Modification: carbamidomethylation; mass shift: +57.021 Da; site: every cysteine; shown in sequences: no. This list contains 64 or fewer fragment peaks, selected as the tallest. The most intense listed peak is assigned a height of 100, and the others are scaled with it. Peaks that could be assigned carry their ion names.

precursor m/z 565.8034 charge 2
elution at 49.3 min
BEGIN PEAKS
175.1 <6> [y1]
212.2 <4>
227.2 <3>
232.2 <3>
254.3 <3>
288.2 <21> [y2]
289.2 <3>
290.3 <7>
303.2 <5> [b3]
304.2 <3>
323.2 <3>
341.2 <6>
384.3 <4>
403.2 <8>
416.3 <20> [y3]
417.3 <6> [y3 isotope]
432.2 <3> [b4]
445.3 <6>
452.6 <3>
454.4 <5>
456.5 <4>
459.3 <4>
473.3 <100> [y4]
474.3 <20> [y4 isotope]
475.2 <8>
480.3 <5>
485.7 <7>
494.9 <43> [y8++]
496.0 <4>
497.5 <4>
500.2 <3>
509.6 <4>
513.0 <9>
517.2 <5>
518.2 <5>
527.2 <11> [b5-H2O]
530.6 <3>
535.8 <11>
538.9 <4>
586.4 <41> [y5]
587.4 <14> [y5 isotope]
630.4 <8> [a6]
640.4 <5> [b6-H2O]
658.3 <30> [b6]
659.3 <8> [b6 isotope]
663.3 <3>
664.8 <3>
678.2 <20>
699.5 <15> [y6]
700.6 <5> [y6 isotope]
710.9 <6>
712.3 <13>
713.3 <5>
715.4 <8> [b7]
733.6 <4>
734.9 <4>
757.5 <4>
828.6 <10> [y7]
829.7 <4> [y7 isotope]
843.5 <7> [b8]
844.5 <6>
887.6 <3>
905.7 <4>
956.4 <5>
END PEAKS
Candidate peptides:
1. AACELLGQLR	0.99
Chemical formula: C47H83N15O15S; Precursor error: +0.8 ppm; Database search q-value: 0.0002; Observed mass: 1129.592 Da; Residues whose order the peaks leave open: none

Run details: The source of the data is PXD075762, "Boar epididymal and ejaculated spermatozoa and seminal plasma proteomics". Organism: Sus scrofa domesticus. Proteins were subjected to digestion with trypsin. Acquisition: CID on LTQ Orbitrap Velos. Fragments were measured at unit resolution, so match them within 0.5 m/z.